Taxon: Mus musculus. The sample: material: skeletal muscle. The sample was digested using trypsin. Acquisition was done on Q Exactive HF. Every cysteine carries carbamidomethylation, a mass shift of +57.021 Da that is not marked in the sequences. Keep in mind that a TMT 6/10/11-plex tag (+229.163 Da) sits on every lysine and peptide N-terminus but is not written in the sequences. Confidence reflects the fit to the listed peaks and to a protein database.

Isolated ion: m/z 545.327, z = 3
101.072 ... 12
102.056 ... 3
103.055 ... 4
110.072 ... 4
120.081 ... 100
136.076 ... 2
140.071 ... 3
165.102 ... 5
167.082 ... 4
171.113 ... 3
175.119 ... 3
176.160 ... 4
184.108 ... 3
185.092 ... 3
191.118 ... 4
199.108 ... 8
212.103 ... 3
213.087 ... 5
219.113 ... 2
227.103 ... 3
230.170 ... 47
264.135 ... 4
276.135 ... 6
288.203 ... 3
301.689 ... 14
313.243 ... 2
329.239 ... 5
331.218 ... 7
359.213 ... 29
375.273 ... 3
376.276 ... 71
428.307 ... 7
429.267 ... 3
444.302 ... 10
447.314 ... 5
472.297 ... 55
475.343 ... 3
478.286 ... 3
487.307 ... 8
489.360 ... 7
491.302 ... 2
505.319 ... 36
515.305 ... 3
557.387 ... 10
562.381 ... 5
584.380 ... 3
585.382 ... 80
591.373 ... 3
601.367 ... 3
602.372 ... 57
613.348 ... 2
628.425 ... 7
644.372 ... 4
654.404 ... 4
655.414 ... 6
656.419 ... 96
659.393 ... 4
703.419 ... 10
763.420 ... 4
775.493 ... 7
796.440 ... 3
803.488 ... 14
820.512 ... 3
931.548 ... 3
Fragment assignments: 120.081 [F immonium] | 656.419 [b4] | 585.382 [b3] | 376.276 [y1] | 602.372 [y3] | 472.297 [b2] | 230.170 [whole tag] | 505.319 [y2] | 359.213 [b1] | 803.488 [b5] | 301.689 [y3++] | 101.072 [Q immonium] | 444.302 [a2] | 557.387 [a3] | 703.419 [y4] | 487.307 [y2-H2O] | 199.108 [internal TP] | 628.425 [a4] | 331.218 [a1] | 775.493 [a5] | 276.135 [internal FQ] | 191.118 [internal AF-CO] | 102.056 [E immonium] | 931.548 [b6] | 227.103 [internal PE] | 171.113 [internal TP-CO] | 219.113 [internal AF]
Peptide call: ELLAFQTPEK
ID confidence: confident, 99%
Modifications: only the fixed ones
Formula: C70[13C]8H126N14[15N]2O21
Monoisotopic mass: 1632.9493 Da
Bonds covered: 9 of 9
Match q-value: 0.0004
Order not fixed by the main ion series: none